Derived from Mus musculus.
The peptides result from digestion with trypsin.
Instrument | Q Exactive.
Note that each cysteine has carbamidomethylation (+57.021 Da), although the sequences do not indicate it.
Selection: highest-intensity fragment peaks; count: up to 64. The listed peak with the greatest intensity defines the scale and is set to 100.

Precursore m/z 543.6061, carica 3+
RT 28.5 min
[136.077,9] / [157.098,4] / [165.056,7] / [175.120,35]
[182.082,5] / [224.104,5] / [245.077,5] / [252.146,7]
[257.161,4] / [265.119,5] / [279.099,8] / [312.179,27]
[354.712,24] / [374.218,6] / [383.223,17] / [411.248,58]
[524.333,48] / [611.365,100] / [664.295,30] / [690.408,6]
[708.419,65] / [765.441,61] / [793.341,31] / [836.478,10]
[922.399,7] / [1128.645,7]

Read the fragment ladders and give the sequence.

Precursor m/z 543.6061 at 3+ works out to 1627.796 Da neutral mass.

Series: y; read from: C-terminus; start: water plus a proton (19.018):
y1 175.120: +156.102 = R
y2 312.179: +137.059 = H
y3 411.248: +99.069 = V
y4 524.333: +113.085 = L/I
y5 611.365: +87.032 = S
y6 708.419: +97.054 = P
y7 765.441: +57.022 = G
y8 836.478: +71.037 = A
The whole peptide (MH+) lies 792.33 above the last y ion, matching a gap, left open

b-ion ladder, read starting at the N-terminus, from a single proton (1.007):
b2 257.161: +256.154 = a gap that may be K + Q (this step gives no order)
b? 664.295: +407.134 = a gap, left open
b? 793.341: +129.046 = E

That gives (256.154 Da)(407.134 Da)EAGPSLVHR; these steps do not settle the rest. Leu and Ile weigh the same, so both are written L.

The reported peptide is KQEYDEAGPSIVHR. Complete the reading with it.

Gap 256.154 -> KQ (256.154)
Gap 407.134 -> EYD (407.133)
The peptide's calculated mass is 1627.795 Da.

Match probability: 99%
Peak labels:
175.120 y1
312.179 y2
411.248 y3
524.333 y4
611.365 y5
708.419 y6
354.712 y6(2+)
765.441 y7
383.223 y7(2+)
836.478 y8
257.161 b2
664.295 b5
793.341 b6
690.408 y6-18
374.218 y7-18(2+)
245.077 int. DE
279.099 int. YD
136.077 Imm-Y